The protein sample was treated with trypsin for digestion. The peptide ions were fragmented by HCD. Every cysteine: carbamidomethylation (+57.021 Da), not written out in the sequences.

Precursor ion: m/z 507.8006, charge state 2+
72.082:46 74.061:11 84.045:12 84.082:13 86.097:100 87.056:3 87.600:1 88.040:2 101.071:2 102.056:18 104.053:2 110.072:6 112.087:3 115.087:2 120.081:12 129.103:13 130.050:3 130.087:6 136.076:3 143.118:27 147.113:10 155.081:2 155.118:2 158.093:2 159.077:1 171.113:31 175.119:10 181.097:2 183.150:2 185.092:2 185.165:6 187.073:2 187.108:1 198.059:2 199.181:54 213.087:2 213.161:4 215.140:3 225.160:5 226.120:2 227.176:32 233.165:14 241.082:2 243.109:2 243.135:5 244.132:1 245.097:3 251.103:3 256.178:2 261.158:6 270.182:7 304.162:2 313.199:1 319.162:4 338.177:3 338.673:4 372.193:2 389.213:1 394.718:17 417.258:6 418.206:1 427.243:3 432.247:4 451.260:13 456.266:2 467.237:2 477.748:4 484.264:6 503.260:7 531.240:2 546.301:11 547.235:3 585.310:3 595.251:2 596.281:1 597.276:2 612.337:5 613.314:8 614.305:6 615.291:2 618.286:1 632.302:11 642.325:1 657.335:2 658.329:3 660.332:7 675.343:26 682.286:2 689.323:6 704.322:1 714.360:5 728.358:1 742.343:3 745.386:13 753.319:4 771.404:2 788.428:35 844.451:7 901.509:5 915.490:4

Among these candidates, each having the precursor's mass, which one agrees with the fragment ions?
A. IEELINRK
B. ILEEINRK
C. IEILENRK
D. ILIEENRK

Option D: ILIEENRK. Matching b and y ions: 5 for A, 7 for B, 6 for C and 10 for D.

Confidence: 98%
Peak labels:
86.097 → immonium L/I
199.181 → a2
788.428 → y6
227.176 → b2
675.343 → y5
102.056 → immonium E
394.718 → y6++
84.082 → immonium K-NH3
129.103 → y1-H2O
451.260 → y7++
84.045 → immonium E-H2O
546.301 → y4
147.113 → y1
130.087 → y1-NH3
417.258 → y3
901.509 → y7
243.135 → IE internal
215.140 → IE-CO internal
112.087 → immonium R-NH3
87.056 → immonium N
338.177 → y5++
771.404 → y6-NH3
657.335 → y5-H2O
Further peaks fit a co-eluting peptide: VAVLENQNK (2+, m/z 507.78): b2 171.113, y2 261.158, b3 270.182, y3 389.213, y4 503.260, y5 632.302, y6 745.386, y7 844.451, y8 915.490